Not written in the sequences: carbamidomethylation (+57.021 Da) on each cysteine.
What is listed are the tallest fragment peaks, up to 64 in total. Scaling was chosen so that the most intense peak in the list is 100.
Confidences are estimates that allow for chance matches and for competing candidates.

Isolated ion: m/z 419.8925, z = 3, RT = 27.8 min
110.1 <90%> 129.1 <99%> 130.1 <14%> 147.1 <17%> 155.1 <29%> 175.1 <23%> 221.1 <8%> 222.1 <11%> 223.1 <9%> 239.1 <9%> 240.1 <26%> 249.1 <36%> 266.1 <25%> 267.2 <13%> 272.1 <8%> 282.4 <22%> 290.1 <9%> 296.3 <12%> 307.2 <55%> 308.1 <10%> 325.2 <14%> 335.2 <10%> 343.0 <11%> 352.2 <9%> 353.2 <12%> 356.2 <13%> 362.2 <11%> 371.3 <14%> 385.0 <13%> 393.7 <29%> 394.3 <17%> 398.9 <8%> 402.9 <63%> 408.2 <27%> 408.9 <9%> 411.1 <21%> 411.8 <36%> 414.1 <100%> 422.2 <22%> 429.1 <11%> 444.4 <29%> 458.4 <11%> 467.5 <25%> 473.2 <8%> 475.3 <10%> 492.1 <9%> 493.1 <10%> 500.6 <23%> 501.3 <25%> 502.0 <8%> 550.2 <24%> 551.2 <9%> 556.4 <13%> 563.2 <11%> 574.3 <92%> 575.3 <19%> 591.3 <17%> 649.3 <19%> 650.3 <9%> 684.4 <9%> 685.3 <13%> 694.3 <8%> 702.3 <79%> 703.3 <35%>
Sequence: EKLTHVKDCK
Assignment confidence: high
Calculated mass: 1256.6547 Da
Error: +0.8 ppm
Matched intensity: 38%
Backbone bonds with an ion: 7 of 9
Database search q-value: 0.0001
Source protein: Piwi-like protein 4 (Piwil4, Q8CGT6)
Marked peaks: 147.1: y1+, 307.2: y2+, 422.2: y3+, 550.2: y4+, 649.3: y5+, 325.2: y5++, 393.7: y6++, 371.3: b3+, 129.1: y1-H2O+, 240.1: b2-H2O+, 353.2: b3-H2O+, 444.4: y7++ or a4+, 414.1: prec-H2O+++, 110.1: H immonium, 551.2: y4+ 13C, 650.3: y5+ 13C

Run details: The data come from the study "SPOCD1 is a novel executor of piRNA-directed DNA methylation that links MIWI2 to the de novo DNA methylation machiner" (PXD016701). The sample analysed here came from Mus musculus. Experimental condition: material: foetal testis; time: embryonic day 16.5; genotype: Spocd1 HA-tagged (Spocd1HA/+); treatment: benzonase; extract: anti-HA immunoprecipitation. Digestion: trypsin. The mass spectrometer used was Orbitrap Fusion Lumos, with HCD as the fragmentation method. Low-resolution MS/MS; allow 0.5 m/z on fragment masses.